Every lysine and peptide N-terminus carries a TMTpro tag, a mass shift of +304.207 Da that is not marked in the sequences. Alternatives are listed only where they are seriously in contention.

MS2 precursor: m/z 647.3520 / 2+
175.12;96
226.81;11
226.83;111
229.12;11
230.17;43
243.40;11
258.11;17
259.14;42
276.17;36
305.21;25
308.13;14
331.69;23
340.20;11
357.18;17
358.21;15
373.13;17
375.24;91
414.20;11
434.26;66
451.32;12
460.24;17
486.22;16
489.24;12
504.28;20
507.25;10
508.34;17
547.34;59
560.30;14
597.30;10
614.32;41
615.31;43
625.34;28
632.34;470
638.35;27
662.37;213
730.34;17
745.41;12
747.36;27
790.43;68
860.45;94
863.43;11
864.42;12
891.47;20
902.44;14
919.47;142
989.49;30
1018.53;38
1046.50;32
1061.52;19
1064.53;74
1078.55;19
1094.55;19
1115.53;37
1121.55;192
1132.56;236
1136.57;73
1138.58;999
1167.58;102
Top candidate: ELDQEVTR 99%
PTMs: only the fixed ones | Formula: C48[13C]7H93N13[15N]2O20 | Calculated monoisotopic mass: 1292.6897 Da | Precursor error: -0.2 ppm | Explained intensity: 44% | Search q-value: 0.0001 | Source protein: Sigma-54-dependent Fis family transcriptional regulator (B9G79_04040, A0A1Z3N5Q3) | Residues: 178-185
Annotation: 175.12 [y1], 229.12 [internal LD], 258.11 [internal QE], 259.14 [y2-NH3], 276.17 [y2], 305.21 [whole tag], 357.18 [internal LDQ], 358.21 [y3-NH3], 373.13 [internal DQE], 375.24 [y3], 434.26 [b1], 486.22 [internal LDQE], 504.28 [y4], 547.34 [b2], 614.32 [y5-H2O], 615.31 [y5-NH3], 632.34 [y5], 638.35 [p-H2O++], 662.37 [b3], 730.34 [y6-NH3], 747.36 [y6], 790.43 [b4], 860.45 [y7], 891.47 [a5], 902.44 [b5-NH3], 919.47 [b5], 1018.53 [b6]

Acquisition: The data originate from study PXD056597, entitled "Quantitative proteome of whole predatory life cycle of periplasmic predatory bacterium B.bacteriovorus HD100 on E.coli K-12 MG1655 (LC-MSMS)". Biological source: Bdellovibrio bacteriovorus HD100. Experimental condition: strain: HD100 and K-12 MG1655; material: cell pellet; genotype: wild type; medium: Ca/HEPES buffer. The proteins had been digested by trypsin. MS instrument: Orbitrap Fusion Lumos.